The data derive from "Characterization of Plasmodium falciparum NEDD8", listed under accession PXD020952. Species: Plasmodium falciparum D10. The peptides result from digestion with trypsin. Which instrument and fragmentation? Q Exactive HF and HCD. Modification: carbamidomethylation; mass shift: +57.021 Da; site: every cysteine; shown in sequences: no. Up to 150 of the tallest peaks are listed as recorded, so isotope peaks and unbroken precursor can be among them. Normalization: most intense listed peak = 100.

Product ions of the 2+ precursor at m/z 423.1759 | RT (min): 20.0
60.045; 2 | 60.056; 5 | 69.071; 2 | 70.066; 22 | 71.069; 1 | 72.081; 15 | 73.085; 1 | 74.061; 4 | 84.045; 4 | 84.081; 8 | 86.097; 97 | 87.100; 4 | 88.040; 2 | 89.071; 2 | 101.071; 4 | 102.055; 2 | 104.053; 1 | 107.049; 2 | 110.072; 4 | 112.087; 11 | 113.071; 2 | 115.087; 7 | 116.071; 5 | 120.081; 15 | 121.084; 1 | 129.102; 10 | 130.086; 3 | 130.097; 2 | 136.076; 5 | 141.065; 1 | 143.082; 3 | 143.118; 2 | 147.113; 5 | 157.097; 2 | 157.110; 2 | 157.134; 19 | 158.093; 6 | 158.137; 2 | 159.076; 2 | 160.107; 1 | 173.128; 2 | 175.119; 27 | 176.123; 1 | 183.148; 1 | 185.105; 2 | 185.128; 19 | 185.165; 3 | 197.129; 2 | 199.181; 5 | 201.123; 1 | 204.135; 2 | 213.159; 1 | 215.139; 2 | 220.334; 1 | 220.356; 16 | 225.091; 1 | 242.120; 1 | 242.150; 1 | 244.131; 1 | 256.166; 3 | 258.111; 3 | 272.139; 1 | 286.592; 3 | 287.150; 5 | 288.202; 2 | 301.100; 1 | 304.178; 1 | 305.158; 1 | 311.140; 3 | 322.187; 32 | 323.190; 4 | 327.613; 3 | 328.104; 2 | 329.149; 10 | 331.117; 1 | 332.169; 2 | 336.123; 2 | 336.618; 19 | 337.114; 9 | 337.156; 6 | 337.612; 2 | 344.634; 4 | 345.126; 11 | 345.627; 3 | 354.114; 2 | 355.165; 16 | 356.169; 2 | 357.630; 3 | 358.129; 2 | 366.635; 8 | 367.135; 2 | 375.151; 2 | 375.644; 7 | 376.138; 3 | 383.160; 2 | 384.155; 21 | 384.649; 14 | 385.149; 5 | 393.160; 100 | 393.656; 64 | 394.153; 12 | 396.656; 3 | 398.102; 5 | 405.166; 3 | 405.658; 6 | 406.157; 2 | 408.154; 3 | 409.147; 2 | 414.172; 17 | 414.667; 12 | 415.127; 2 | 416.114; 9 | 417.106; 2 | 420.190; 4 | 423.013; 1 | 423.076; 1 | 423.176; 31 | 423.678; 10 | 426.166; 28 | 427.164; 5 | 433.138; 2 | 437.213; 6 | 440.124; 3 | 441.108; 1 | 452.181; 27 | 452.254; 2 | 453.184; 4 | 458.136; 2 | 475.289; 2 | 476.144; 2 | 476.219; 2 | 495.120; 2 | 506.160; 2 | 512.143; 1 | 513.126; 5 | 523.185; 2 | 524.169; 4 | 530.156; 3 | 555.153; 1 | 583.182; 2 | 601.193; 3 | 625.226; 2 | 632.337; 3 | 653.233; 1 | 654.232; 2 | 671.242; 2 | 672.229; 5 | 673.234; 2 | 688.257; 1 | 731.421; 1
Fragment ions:
mz,ion
175.119,y1 +R
322.187,y2 +F
437.213,y3 +D
331.117,y5²⁺ +AD(ca)
366.635,y6²⁺ +A
185.128,b2 +LA
256.166,b3 +A
524.169,b5 +D(ca)D
671.242,b6 +F
157.110,y1-H2O
158.093,y1-NH3
304.178,y2-H2O
305.158,y2-NH3
420.190,y3-NH3
286.592,y4-H2O²⁺
357.630,y6-H2O²⁺
506.160,b5-H2O
157.134,a2
414.172,parent-H2O²⁺
414.667,parent-NH3²⁺
423.176,parent²⁺
86.097,imm(L/I)
88.040,imm(D)
112.087,imm(R-NH3)
120.081,imm(F)
87.100,imm(L/I) M+1
121.084,imm(F) M+1
158.137,a2 M+1
176.123,y1 M+1
323.190,y2 M+1
358.129,y6-H2O²⁺ M+1
367.135,y6²⁺ M+1
423.678,parent²⁺ M+1
Putative IDs: {"LAADDFR and a calcium ion in place of two protons (+37.947 Da), position not fixed by the fragments": "90%"}
Measured neutral mass: 844.337 Da